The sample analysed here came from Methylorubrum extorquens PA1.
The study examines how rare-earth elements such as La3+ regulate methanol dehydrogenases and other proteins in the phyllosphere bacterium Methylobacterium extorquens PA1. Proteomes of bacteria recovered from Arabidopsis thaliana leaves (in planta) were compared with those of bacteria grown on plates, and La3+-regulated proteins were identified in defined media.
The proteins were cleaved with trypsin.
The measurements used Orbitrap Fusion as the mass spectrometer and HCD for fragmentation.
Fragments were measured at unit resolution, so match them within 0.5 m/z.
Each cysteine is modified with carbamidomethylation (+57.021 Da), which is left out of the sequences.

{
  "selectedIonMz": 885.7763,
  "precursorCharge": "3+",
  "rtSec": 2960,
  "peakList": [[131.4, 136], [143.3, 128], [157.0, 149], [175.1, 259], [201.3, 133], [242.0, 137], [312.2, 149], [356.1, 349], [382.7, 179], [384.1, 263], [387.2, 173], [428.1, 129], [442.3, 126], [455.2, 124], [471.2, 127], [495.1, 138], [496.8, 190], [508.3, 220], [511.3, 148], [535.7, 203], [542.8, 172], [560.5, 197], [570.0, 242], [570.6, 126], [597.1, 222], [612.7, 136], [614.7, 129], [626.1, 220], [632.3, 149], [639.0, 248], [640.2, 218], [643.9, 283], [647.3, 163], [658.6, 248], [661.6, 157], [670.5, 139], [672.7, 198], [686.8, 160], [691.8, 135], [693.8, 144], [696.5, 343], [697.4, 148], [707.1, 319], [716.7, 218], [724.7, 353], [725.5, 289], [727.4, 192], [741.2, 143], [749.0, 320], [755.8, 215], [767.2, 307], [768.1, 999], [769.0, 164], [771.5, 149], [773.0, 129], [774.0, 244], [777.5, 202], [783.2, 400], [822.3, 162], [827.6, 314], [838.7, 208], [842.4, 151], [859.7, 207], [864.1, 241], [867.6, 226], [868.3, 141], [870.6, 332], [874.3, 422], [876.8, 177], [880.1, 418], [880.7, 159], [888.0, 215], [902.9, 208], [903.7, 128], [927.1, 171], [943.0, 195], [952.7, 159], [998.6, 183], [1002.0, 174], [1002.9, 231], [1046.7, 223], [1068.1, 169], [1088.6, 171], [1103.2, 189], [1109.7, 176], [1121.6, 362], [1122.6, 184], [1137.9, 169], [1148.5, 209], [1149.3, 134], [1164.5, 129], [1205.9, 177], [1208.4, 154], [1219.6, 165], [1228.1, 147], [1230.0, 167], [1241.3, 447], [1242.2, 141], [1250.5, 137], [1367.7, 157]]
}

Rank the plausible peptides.
ALGAAIRNPQEPGRDEEVTEAFER
Reliability: 0.99

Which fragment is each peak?
175.1: y1 | 242.0: b3 | 384.1: b5 | 496.8: b10^2 | 716.7: b14^2 | 767.2: b8 | 768.1: y13^2 | 774.0: b15^2 | 880.1: parent-18^3 | 902.9: b17^2 | 952.7: b18^2 | 1002.0: y17^2 | 1002.9: b19^2 | 1103.2: b21^2 | 1121.6: b11 | 1122.6: b11 M+1 | 1241.3: b23^2

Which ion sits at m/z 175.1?
The ion observed at m/z 175.1 is y1. It represents the last residue (R), charge 1+.

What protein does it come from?
CYTH domain-containing protein (TK0001_5342, A0A2N9AX98), residues 320 to 343 (not unique: other genes encoding it, 1).

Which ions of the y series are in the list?
y1, y13 and y17.

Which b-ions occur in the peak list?
b3, b5, b8, b10, b11, b14, b15, b17, b18, b19, b21 and b23.